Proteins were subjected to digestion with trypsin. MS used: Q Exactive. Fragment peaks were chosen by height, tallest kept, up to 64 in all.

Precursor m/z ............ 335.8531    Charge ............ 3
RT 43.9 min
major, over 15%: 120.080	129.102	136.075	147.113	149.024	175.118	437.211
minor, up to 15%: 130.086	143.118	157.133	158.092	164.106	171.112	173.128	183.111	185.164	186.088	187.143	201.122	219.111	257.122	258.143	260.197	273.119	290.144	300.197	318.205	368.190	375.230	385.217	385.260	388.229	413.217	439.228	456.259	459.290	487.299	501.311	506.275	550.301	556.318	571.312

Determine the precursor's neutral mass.
It is 1004.537 Da, since (m/z − 1.00728) × 3 gives that value.

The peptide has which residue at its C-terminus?
Arginine, i.e. R.

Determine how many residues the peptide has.
The peptide is 9 residues long.

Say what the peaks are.
120.080 b3-H2O²⁺, 158.092 y1-NH3, 175.118 y1, 183.111 b2-NH3, 219.111 y3²⁺, 257.122 int GQA, 273.119 y2-NH3, 290.144 y2, 368.190 b4-NH3, 385.217 b4, 437.211 y3, 439.228 b5-NH3, 456.259 b5, 550.301 y4

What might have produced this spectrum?
1. AKGQALFDR, 99%

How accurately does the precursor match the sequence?
Against the calculated m/z of 335.8541, the error is -2.8 ppm.